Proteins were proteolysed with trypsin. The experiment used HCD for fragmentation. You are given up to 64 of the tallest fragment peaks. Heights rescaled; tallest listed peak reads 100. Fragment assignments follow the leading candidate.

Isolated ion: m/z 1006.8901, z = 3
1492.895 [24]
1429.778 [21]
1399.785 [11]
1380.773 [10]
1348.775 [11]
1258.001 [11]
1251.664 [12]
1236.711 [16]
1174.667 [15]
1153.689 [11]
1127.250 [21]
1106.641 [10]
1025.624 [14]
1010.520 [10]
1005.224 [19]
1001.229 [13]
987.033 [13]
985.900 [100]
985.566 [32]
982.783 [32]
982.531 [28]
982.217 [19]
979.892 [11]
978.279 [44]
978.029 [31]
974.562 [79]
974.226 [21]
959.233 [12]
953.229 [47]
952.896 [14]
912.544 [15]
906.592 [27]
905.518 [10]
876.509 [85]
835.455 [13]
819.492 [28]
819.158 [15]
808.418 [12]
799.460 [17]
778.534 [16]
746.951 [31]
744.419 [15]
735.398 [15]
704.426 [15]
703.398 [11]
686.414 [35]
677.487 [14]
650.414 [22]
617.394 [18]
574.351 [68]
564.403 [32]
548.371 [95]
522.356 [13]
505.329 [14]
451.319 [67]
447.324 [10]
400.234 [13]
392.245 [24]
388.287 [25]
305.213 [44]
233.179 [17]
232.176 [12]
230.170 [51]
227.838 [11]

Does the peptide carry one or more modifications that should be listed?
Yes, namely a TMTpro tag on the N-terminus, phosphorylation on S3, oxidation on M10, a TMTpro tag on K13 and a TMTpro tag on K19.

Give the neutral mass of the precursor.
Taking the proton mass 1.00728 off the m/z and then multiplying by 3 gives 3017.648 Da.

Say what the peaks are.
305.213 (whole tag) | 392.245 (b1) | 451.319 (y1) | 505.329 (b2) | 522.356 (y2) | 574.351 (b3-H3PO4) | 617.394 (int. PSK(+304.21)) | 650.414 (y4) | 746.951 (y9^2) | 799.460 (b5-H3PO4) | 876.509 (y6) | 912.544 (b6-H3PO4) | 974.226 (precursor-H3PO4^3) | 982.531 (a6) | 1010.520 (b6) | 1025.624 (b7-H3PO4) | 1153.689 (b8-H3PO4) | 1251.664 (b8) | 1492.895 (y9)

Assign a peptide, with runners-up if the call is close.
(+304.21)-SLS(+79.97)PQLLQQM(+15.99)PSK(+304.21)PEGAAK(+304.21)
Confidence in the match: 99%
Another precursor seems to contribute: (+304.21)-M(+15.99)IQDGK(+304.21)GDVTITNDGATILK(+304.21)/3 at m/z 1006.90, with 564.403 (y2) | 677.487 (y3) | 778.534 (y4) | 808.418 (b4) | 906.592 (y6) | 1236.711 (y9)